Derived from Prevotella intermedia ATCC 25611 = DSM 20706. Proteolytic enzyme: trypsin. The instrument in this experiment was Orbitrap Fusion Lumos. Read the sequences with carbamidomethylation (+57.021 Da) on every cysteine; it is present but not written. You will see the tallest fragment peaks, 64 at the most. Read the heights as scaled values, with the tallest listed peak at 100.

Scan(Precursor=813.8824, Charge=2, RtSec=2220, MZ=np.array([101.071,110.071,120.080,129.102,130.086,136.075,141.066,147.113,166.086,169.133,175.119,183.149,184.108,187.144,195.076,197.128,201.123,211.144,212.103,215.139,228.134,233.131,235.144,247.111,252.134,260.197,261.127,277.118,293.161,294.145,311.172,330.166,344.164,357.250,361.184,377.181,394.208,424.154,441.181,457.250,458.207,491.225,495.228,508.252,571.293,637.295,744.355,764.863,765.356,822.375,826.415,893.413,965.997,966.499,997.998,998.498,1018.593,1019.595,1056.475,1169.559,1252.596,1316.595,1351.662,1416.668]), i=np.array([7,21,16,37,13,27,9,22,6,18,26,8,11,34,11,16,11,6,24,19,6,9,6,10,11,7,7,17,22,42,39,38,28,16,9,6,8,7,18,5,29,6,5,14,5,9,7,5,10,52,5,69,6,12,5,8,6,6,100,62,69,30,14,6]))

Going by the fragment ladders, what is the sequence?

The precursor at m/z 813.8824 with charge 2+ has a neutral mass of 1625.750 Da.

In the y series, reading runs from the C-terminus and begins at water plus a proton (19.018):
y1 175.119: +156.101 = R
y 361.184: +186.065 = maybe W, or A + D, or E + G; order not shown
y 508.252: +147.068 = F
y 637.295: +129.043 = E
y 765.356: +128.061 = Q
y 822.375: +57.019 = G
y 893.413: +71.038 = A
y 1056.475: +163.062 = Y
y 1169.559: +113.084 = L/I
y 1316.595: +147.036 = M(+15.99)
Last y -> MH+ (whole peptide): 310.16 = residues left unassigned

b series from the N-terminal end, starting value H+ (1.007):
b2 212.103: +211.096 = maybe N + P; order not shown
b3 311.172: +99.069 = V
b4 458.207: +147.035 = M(+15.99)
b5 571.293: +113.086 = L/I

Together the steps give [211.096]VM[Oxidation]LYAGQEF[186.065]R, with each open stretch written as its mass. I and L are not distinguished.

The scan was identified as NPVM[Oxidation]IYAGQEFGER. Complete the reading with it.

NP weighs 211.096, for the gap of 211.096.
GE weighs 186.064, for the gap of 186.065.
The whole peptide comes to 1625.751 Da, against 1625.750 measured.

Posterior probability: 99%
Fragment matches: 101.071 [Imm-Q], 120.080 [Imm-F], 136.075 [Imm-Y], 169.133 [int(PV-CO)], 175.119 [y1], 184.108 [a2], 195.076 [b2-NH3], 197.128 [int(PV)], 212.103 [b2], 233.131 [int(M[Oxidation]I-CO)], 247.111 [int(VM[Oxidation])], 261.127 [int(M[Oxidation]I)], 277.118 [int(EF)], 293.161 [b3-H2O], 294.145 [b3-NH3], 311.172 [b3], 344.164 [int(PVM[Oxidation])], 361.184 [y3], 394.208 [b4-CH4SO], 441.181 [b4-NH3], 457.250 [int(PVM[Oxidation]I)], 458.207 [b4], 491.225 [y4-NH3], 495.228 [int(M[Oxidation]IYA)], 508.252 [y4], 571.293 [b5], 637.295 [y5], 765.356 [y6], 822.375 [y7], 893.413 [y8], 1056.475 [y9], 1169.559 [y10], 1252.596 [y11-CH4SO], 1316.595 [y11], 1351.662 [y12-CH4SO]